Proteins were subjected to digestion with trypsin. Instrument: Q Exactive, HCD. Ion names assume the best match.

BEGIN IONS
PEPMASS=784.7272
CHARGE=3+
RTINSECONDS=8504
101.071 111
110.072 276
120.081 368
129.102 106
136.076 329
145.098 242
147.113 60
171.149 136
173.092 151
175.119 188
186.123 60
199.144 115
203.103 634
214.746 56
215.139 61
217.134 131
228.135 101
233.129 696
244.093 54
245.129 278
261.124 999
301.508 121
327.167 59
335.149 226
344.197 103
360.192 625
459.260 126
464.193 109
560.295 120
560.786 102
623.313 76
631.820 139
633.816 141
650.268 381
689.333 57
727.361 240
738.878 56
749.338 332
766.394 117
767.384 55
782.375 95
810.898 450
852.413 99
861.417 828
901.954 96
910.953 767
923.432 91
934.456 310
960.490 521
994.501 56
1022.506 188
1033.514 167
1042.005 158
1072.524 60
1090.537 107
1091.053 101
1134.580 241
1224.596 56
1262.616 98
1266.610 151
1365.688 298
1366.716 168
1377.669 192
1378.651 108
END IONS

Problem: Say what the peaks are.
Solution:
y1	175.119
y2	335.149
y3	464.193
y4	650.268
y5	749.338
y6	934.456
y7	1033.514
y8	1134.580
y9	1262.616
y9^2	631.820
y10	1377.669
y10^2	689.333
y11^2	738.878
y12^2	782.375
y13^2	810.898
y14^2	861.417
y15^2	910.953
y16^2	960.490
y17^2	1042.005
y18^3	727.361
b2	173.092
b11	1090.537
y9-NH3^2	623.313
y14-H2O^2	852.413
y15-H2O^2	901.954
b11-H2O	1072.524
a2	145.098
int VV-CO	171.149
int VV	199.144
int PY-CO	233.129
int DQ	244.093
int PY	261.124
int PYV	360.192
int PYVV	459.260
imm. Q	101.071
imm. Y	136.076

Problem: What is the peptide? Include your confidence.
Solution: TAPYVVTGSVDQTVK[Carbamidomethyl]VWEC[Carbamidomethyl]R
How sure: high, 90%
Could also be: none